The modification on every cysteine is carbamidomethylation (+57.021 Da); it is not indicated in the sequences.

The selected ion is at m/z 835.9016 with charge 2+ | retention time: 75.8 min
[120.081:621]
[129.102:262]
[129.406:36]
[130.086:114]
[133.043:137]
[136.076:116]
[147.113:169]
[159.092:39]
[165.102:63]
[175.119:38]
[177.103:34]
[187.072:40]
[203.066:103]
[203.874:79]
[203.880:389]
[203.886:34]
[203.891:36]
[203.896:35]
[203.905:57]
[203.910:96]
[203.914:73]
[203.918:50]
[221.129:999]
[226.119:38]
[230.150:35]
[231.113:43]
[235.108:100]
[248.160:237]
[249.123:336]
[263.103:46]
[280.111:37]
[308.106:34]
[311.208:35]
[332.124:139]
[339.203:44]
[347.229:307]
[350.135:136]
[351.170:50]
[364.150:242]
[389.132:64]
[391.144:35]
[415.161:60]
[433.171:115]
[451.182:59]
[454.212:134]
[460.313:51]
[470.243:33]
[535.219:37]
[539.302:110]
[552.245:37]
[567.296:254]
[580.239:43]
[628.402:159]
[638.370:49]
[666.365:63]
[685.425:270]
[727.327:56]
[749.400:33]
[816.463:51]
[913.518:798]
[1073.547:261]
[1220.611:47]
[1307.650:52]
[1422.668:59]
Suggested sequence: TFDSFCPMGPAIVTK (confidence 0.99)
Chemical formula: C75H115N17O22S2
Precursor mass error: +2.5 ppm
Matched intensity: 78%
Bonds covered: 12 of 14
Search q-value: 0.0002
Order taken from the database: T1-F2, P10-A11
Peak annotations: 120.08 F immonium; 129.10 y1-H2O; 130.09 y1-NH3; 133.04 C(cam) immonium; 147.11 y1; 203.07 internal DS; 221.13 a2; 226.12 internal GPA; 230.15 y2-H2O; 231.11 b2-H2O; 235.11 internal SF; 248.16 y2; 249.12 b2; 263.10 internal FD; 280.11 internal FC-CO; 308.11 internal FC; 332.12 internal FDS-H2O; 339.20 internal GPAI; 347.23 y3; 350.14 internal FDS; 364.15 b3; 389.13 internal CPM; 433.17 b4-H2O; 451.18 b4; 454.21 internal PMGPA; 460.31 y4; 567.30 internal PMGPAI; 580.24 b5-H2O; 628.40 y6; 685.43 y7; 816.46 y8; 913.52 y9; 1073.55 y10; 1220.61 y11; 1307.65 y12; 1422.67 y13

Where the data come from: Protease used: trypsin. Acquisition instrument: Q Exactive.